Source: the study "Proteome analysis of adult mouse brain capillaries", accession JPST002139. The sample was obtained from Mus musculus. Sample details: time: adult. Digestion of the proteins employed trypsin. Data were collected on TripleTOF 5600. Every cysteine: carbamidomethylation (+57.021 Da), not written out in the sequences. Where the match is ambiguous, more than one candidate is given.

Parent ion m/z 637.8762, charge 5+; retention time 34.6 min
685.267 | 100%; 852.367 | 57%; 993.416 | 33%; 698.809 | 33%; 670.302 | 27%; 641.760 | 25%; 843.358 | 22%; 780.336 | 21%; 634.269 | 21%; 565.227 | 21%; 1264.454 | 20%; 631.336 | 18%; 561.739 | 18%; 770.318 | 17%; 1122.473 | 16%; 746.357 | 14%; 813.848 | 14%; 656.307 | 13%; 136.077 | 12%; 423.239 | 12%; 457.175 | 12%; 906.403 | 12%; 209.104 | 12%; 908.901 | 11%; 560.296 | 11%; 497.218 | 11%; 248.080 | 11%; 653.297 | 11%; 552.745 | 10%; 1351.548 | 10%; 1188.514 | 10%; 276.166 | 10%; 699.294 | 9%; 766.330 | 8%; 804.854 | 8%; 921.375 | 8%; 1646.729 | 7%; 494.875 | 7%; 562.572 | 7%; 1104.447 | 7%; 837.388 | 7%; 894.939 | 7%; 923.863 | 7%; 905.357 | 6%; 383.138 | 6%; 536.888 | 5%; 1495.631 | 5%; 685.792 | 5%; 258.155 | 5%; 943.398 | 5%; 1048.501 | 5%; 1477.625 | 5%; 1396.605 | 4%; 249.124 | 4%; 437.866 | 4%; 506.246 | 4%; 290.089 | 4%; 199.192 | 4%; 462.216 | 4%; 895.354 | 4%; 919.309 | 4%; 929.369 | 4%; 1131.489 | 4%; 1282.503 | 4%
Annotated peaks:
685.267  y11++
852.367  b15++
993.416  y8
698.809  b12++
670.302  b11++
641.760  y10++
843.358  b15-H2O++
780.336  b13++
634.269  p-H2O^5
565.227  b9++
631.336  y5
561.739  y9++
770.318  y13++
1122.473  y9
746.357  y6
813.848  y14++
136.077  imm. Y
423.239  y3
457.175  y11+++
906.403  y7
209.104  b2
908.901  b16++
560.296  y4
497.218  y8++
653.297  b6
276.166  y2
1646.729  b14
494.875  y12+++
1104.447  y9-H2O
923.863  y16++
258.155  y2-H2O
1396.605  b12
249.124  internal FT
895.354  y15++
1131.489  b20-H2O++
1282.503  y10
First choice: AHSVEECRCPIGYSGLSCESCDAHFTR (prob. 99%)
Modified residues: only the fixed ones
Intensity explained: 76%
Bond coverage: 18 of 26
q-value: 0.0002
Protein: Basement membrane-specific heparan sulfate proteoglycan core protein (Hspg2, Q05793)
Protein positions: 725-751
Species: Mus musculus
Precursor neutral mass: 3184.345 Da
Order not fixed by the main ion series: A1-H2, S3-E6, C7-C9, P10-I11, T26-R27